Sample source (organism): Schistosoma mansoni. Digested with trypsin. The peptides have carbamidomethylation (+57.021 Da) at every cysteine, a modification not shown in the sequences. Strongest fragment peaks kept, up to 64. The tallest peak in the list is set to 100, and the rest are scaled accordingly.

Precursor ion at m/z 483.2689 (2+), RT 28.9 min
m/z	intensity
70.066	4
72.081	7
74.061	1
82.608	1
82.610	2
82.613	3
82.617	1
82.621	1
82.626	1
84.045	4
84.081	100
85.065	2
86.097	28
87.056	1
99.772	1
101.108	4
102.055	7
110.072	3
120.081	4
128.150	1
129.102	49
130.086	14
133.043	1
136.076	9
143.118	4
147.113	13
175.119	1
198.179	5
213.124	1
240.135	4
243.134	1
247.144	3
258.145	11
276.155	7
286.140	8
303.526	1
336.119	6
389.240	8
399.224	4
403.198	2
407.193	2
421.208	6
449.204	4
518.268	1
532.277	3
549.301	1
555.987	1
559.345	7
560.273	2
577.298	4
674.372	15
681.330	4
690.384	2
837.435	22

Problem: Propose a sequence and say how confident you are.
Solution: {"KYDGLLEK": "firm"}

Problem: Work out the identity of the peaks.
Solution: imm. E-H2O = 84.045; imm. K-NH3 = 84.081; imm. L/I = 86.097; a(1) = 101.108; imm. E = 102.055; y(1)-H2O = 129.102; y(1)-NH3 = 130.086; imm. Y = 136.076; y(1) = 147.113; y(2)-H2O = 258.145; y(2) = 276.155; internal DGL = 286.140; internal YDG = 336.119; y(3) = 389.240; internal DGLL = 399.224; b(3) = 407.193; internal YDGL = 449.204; a(5) = 549.301; y(5) = 559.345; b(5)-NH3 = 560.273; b(5) = 577.298; y(6) = 674.372; b(6) = 690.384; y(7) = 837.435

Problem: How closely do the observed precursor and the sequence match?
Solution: Calculation gives m/z 483.2687, hence an error of +0.3 ppm.